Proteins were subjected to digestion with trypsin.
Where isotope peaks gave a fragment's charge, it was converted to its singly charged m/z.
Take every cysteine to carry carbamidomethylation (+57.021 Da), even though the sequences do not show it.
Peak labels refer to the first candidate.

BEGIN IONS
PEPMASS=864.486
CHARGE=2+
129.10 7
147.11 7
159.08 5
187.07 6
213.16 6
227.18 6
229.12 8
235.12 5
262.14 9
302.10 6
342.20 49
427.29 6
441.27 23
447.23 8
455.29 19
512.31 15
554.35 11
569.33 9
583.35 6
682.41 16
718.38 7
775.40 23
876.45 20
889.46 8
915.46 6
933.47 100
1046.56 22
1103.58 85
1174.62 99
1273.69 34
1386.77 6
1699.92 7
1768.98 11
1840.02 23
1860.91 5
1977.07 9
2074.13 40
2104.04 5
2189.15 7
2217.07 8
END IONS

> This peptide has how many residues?
Peptide length = 19 residues.

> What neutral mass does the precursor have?
Subtract 1.00728 from the m/z and multiply the result by 2: 1726.957 Da.

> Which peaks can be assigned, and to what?
ion	m/z
int. GT	159.08
int. LV	213.16
int. IL	227.18
b2	229.12
b3	342.20
a4	427.29
int. DILV	441.27
y5	447.23
b4	455.29
b5	554.35
b7	682.41
y8	718.38
y9	775.40
y10	876.45
y11-H2O	915.46
y11	933.47
y12	1046.56
y13	1103.58
y14	1174.62
y15	1273.69
y16	1386.77

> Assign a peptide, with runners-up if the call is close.
IDILVAGIGTGGTISGAGR
Assignment confidence: secure
Could also be: n/a

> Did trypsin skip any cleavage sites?
There are none.